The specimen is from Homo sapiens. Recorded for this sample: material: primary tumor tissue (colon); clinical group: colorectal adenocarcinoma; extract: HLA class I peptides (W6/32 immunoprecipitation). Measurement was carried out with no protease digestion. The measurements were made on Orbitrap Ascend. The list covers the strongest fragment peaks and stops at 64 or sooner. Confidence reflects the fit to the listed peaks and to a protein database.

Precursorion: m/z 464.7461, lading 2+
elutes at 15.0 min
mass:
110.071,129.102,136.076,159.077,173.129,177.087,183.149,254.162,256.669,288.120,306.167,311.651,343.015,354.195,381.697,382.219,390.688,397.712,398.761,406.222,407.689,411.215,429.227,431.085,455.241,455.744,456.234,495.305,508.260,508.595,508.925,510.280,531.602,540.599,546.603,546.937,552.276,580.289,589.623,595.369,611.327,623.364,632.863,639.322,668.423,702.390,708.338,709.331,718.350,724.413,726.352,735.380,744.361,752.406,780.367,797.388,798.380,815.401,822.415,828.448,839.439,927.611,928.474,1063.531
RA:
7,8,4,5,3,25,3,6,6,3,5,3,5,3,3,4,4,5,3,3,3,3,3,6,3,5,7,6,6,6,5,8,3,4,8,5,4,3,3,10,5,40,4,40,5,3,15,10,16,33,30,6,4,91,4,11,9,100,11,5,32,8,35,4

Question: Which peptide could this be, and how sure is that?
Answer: LPRQQESA
Confidence: 99%

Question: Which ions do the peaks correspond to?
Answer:
159.077: y2-18
177.087: y2
183.149: a2
254.162: int(PR)
288.120: y3-18
382.219: int(PRQ)
411.215: b7-18^2
455.744: p-18^2
456.234: p-17^2
495.305: b4
510.280: int(PRQQ)
595.369: a5
623.364: b5
639.322: int(PRQQE)
718.350: y6
724.413: a6
726.352: int(PRQQES)
735.380: b6-17
752.406: b6
797.388: y7-18
798.380: y7-17
815.401: y7
822.415: b7-17
839.439: b7

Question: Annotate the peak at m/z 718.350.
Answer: Identity of m/z 718.350: y6 - the last 6 residues (RQQESA), charge 1+.

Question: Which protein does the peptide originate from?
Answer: Nuclear receptor corepressor 1 (NCOR1, O75376), residues 1090 to 1097.

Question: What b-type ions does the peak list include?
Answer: b4, b5, b6 and b7.

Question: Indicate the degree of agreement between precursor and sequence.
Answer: Theoretical m/z = 464.7460, thus error = +0.3 ppm.